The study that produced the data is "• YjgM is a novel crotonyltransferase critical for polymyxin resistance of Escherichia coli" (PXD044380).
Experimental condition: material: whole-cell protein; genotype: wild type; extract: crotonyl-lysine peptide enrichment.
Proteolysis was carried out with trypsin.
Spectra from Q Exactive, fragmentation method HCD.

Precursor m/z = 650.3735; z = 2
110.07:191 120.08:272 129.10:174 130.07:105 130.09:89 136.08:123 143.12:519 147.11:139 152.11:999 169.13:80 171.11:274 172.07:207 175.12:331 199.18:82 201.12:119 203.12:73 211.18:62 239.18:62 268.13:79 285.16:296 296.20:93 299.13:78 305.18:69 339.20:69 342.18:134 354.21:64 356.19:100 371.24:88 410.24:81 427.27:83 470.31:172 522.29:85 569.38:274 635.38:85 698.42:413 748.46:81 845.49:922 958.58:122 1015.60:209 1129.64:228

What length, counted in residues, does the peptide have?
Its length is 11 residues.

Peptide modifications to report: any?
Yes. To be listed: crotonylation on K10.

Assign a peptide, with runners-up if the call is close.
AVNGLFEVVK[Crotonyl]R (0.99)

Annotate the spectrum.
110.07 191 ?
120.08 272 Imm-F
129.10 174 ?
130.07 105 ?
130.09 89 ?
136.08 123 ?
143.12 519 a2
147.11 139 ?
152.11 999 ?
169.13 80 ?
171.11 274 b2
172.07 207 internal-NG
175.12 331 y1
199.18 82 ?
201.12 119 ?
203.12 73 ?
211.18 62 ?
239.18 62 ?
268.13 79 b3-NH3
285.16 296 b3
296.20 93 internal-VK[Crotonyl]
299.13 78 ?
305.18 69 ?
339.20 69 ?
342.18 134 b4
354.21 64 y2-NH3
356.19 100 ?
371.24 88 y2
410.24 81 ?
427.27 83 ?
470.31 172 y3
522.29 85 ?
569.38 274 y4
635.38 85 ?
698.42 413 y5
748.46 81 ?
845.49 922 y6
958.58 122 y7
1015.60 209 y8
1129.64 228 y9

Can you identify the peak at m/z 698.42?
Ion y5 is the peak at m/z 698.42: the last 5 residues (EVVKR), charge 1+.

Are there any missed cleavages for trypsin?
No missed cleavages.

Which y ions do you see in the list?
y1, y2, y3, y4, y5, y6, y7, y8 and y9.